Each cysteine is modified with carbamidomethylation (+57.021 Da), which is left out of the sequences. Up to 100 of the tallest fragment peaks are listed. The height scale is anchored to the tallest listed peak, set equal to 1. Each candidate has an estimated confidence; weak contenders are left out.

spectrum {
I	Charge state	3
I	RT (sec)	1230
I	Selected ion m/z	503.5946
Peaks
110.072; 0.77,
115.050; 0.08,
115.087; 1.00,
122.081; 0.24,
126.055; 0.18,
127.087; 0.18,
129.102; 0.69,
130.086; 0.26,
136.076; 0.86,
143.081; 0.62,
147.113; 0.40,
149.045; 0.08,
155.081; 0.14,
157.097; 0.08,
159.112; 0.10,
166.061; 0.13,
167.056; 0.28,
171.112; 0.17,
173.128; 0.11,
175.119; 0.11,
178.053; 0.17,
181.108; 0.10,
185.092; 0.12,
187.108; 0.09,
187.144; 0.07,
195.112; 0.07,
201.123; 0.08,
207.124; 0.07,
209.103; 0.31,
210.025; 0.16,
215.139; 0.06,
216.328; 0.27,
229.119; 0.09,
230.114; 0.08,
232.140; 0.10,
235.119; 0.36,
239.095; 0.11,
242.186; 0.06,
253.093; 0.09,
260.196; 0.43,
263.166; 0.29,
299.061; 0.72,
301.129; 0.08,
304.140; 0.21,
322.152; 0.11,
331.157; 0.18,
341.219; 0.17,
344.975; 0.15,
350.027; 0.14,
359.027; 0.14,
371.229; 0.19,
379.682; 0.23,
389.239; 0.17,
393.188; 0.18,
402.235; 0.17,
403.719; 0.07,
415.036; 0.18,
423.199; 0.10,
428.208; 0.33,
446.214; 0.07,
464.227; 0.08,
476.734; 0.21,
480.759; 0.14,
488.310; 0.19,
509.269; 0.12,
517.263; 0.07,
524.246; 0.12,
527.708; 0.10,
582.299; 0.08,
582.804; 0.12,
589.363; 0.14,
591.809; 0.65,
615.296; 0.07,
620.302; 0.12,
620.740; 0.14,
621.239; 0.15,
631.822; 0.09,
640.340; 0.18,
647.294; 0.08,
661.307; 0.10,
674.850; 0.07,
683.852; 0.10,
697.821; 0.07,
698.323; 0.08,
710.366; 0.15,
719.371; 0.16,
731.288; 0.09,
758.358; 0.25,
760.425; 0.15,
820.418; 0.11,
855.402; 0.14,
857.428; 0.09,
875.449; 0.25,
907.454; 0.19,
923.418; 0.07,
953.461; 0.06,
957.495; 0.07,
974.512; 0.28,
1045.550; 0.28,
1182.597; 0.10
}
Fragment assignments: y1 (147.113), y2 (260.196), y3 (389.239), y4 (488.310), y5 (589.363), y7 (760.425), y8 (875.449), y9 (974.512), y10 (1045.550), y11 (1182.597), y11++ (591.809), y12++ (640.340), y13++ (683.852), y14++ (719.371), b2 (143.081), b3 (230.114), b5 (464.227), y1-H2O (129.102), y1-NH3 (130.086), y2-H2O (242.186), y3-H2O (371.229), y8-H2O (857.428), y9-NH3 (957.495), y11-H2O++ (582.804), y12-NH3++ (631.822), y13-H2O++ (674.850), y14-H2O++ (710.366), b5-H2O (446.214), a2 (115.087), internal SPH-H2O (304.140), internal SPH (322.152), internal ASPH (393.188), internal HAVD (423.199), imm. H (110.072)
Candidates:
#1 AASPHAVDGNTVELK (prob. 0.99)
Molecular formula: C64H105N19O23
Mass error: -0.7 ppm
Bond coverage: 13 of 14
Organism: Homo sapiens
Precursor neutral mass: 1507.762 Da
Stretches of unproven order: G9-N10

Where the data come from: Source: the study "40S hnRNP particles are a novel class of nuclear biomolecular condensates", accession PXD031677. Sample species: Homo sapiens. Digested with trypsin.